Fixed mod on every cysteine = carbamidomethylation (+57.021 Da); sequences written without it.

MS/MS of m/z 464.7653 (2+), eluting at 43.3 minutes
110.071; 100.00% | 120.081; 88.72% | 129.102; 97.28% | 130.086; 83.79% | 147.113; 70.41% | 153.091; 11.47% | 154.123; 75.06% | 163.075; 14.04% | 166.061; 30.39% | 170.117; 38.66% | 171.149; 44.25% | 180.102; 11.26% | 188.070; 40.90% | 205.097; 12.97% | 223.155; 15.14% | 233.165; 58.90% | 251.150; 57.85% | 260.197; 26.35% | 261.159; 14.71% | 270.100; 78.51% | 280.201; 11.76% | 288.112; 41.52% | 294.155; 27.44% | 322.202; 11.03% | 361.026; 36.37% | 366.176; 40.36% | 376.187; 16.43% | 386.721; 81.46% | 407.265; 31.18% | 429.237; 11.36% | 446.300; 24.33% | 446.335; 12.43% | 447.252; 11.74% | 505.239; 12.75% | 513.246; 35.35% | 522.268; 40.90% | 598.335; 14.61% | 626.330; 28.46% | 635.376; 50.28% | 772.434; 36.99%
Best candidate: (carb)-IHLDFLK - highly likely
PTMs: carbamylation on the N-terminus
Formula: C44H69N11O11
Mass error: -1.9 ppm
Intensity explained: 63%
Bonds covered: 5 of 6
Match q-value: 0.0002
From protein: Platelet-derived growth factor receptor alpha (Pdgfra, P26618)
Organism: Mus musculus
Precursor neutral mass: 927.516 Da
Stretches of unproven order: L3-D4
Peak annotations:
y1 147.113
y2 260.197
y3 407.265
y5 635.376
y6 772.434
y6^2 386.721
b2 294.155
b4 522.268
y1-NH3 130.086
a1 129.102
internal HL-CO 223.155
internal FL-CO 233.165
internal HL 251.150
internal FL 261.159
internal HLD 366.176
internal LDF 376.187
internal HLDF 513.246
immonium H 110.071
immonium F 120.081

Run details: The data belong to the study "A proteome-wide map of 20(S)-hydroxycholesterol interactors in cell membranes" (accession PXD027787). Species of origin: Mus musculus. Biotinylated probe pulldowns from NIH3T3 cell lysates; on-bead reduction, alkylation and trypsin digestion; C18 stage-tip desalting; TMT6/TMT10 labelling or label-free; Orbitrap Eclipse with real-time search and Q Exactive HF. Conditions of this sample: strain: NIH3T3; material: cell lysate; extract: biotinylated 20(S)-hydroxycholesterol probe pulldown. Digestion of the proteins employed trypsin. MS/MS fragmentation: HCD.